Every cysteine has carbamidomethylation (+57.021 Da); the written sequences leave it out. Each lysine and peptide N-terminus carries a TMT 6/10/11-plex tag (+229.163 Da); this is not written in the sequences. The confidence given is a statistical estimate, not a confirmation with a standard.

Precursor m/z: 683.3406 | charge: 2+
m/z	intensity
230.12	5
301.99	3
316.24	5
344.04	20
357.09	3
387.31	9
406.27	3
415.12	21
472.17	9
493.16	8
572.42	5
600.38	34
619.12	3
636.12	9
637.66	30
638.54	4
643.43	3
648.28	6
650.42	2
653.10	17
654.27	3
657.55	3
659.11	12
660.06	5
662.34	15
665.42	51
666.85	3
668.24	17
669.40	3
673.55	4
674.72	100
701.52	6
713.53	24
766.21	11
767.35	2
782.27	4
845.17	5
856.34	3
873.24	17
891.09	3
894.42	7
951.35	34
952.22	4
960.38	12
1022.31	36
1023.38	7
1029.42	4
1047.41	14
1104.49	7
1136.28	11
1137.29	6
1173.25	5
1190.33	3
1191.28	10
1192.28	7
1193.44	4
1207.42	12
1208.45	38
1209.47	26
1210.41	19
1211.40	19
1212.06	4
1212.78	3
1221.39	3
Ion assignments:
493.16,y5
653.10,y6 +C
766.21,y7 +I
894.42,y8 +Q
951.35,y9 +G
1022.31,y10 +A
344.04,b1 +N
415.12,b2 +A
472.17,b3 +G
600.38,b4 +Q
873.24,b6 +IC
960.38,b7 +S
1047.41,b8 +S
1104.49,b9 +G
301.99,y3-NH3
636.12,y6-NH3
856.34,b6-NH3
1029.42,b8-H2O
316.24,a1
654.27,y6 isotope
767.35,y7 isotope
952.22,y9 isotope
1023.38,y10 isotope
Top hit: NAGQICSSGSR [0.99]
Mods: only the fixed ones
Formula: C50[13C]4H93N18[15N]O20S
Mass error: -0.2 ppm
Intensity explained: 37%
Backbone bonds with an ion: 9 of 10
Protein's organism: Saccharomyces cerevisiae
Order not shown by the fragments: S10-R11

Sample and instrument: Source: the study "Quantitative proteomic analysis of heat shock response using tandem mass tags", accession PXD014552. Source organism: Saccharomyces cerevisiae. Yeast proteome changes during the heat shock response were quantified with TMT 2-plex labelling to assess the precision of peptide-level quantitation using multinotch MS3. Each labelled mix combines two conditions, was fractionated by basic-pH reversed-phase chromatography, and was analysed as a series of fractions; three such experiments were run. Reduction (TCEP), alkylation (iodoacetamide), chloroform-methanol cleanup, trypsin digestion, Sep-Pak desalting, TMT 2-plex labelling, basic-pH C18 fractionation into super-fractions, nano-LC C18 on Orbitrap Fusion/Lumos with CID MS2 ion trap and SPS-HCD MS3 (multinotch). Conditions of this sample: run type: fraction series; method: TMT 2-plex, multinotch SPS-MS3, Orbitrap Fusion; fraction: fraction 12. Fragments were measured at unit resolution, so match them within 0.5 m/z.